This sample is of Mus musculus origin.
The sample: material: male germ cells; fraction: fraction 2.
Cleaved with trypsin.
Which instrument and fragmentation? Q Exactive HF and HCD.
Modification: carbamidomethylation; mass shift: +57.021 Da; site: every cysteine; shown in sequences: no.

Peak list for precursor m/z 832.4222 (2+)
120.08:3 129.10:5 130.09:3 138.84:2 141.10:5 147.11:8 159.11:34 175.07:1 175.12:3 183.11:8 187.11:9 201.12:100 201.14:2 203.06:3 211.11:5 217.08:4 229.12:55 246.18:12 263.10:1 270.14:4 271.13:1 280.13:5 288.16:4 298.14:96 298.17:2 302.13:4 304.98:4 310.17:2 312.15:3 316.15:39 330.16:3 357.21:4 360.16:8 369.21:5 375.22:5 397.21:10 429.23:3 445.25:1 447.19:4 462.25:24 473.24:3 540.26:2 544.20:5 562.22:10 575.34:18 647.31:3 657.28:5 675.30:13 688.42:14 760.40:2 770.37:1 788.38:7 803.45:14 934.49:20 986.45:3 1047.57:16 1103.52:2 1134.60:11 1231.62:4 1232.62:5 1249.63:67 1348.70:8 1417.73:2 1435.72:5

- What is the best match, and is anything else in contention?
  #1 DLSVN(deam)SLMDILSEVK, probability 0.99

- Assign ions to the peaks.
  201.12 a2; 298.14 b3-H2O; 1249.63 y11; 229.12 b2; 316.15 b3; 159.11 int(SV-CO); 462.25 y4; 934.49 y8; 575.34 y5; 1047.57 y9; 803.45 y7; 688.42 y6; 246.18 y2; 1134.60 y10; 397.21 b4-H2O; 187.11 int(SV); 1348.70 y12; 360.16 int(LMD); 147.11 y1; 211.11 b2-H2O; 1435.72 y13; 129.10 y1-H2O; 375.22 y3; 1232.62 y11-H2O M+1; 288.16 a3; 1231.62 y11-H2O; 447.19 int(N(deam)SLM); 357.21 y3-H2O; 302.13 int(SVN(deam)); 217.08 int(SE); 473.24 int(LMDI); 130.09 y1-NH3; 203.06 int(N(deam)S); 429.23 int(DILS); 312.15 int(LSE-H2O); 330.16 int(LSE); 1417.73 y13-H2O; 175.07 int(N(deam)S-CO)

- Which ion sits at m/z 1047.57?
  Ion: y9. m/z: 1047.57. Corresponds to the last 9 residues (LMDILSEVK), charge 1+.

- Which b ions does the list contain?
  b2 and b3.

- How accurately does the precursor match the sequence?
  Since the calculated m/z is 832.4266, the error works out to -5.3 ppm.